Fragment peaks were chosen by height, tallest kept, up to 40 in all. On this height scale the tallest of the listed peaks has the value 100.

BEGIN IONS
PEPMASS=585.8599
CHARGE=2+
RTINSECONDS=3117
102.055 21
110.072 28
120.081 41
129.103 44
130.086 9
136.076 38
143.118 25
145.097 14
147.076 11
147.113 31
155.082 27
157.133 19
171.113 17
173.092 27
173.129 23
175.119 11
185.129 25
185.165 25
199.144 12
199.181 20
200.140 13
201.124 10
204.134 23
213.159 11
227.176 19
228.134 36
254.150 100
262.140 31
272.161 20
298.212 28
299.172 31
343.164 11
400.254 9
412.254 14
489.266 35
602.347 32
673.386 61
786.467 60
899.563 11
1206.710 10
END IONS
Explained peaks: 147.113 y1, 262.140 y2, 489.266 y4, 602.347 y5, 673.386 y6, 786.467 y7, 899.563 y8, 173.092 b2, 272.161 b3, 129.103 y1-H2O, 130.086 y1-NH3, 155.082 b2-H2O, 254.150 b3-H2O, 145.097 a2, 157.133 internal-IA-CO, 173.129 internal-TV-CO, 185.129 internal-IA, 185.165 internal-VL-CO, 199.181 internal-LI-CO, 200.140 internal-IN-CO, 201.124 internal-TV, 213.159 internal-VL, 227.176 internal-LI, 228.134 internal-IN, 298.212 internal-LIA, 299.172 internal-AIN, 343.164 internal-NLD, 412.254 internal-IAIN
Peptide candidates:
#1 ATVLIAINLDK	99%
Modified residues: none | Chemical formula: C53H95N13O16 | Precursor error: +2.8 ppm | Share of listed intensity explained: 76% | Cleavages seen: 8 of 10 | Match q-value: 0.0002

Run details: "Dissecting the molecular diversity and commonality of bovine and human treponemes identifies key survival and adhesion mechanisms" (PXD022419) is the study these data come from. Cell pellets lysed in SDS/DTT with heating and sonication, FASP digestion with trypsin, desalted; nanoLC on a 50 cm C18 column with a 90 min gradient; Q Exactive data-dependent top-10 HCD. The sample: organism: Treponema pedis; material: cell pellet. enzyme=trypsin. Instrument for these spectra: Q Exactive.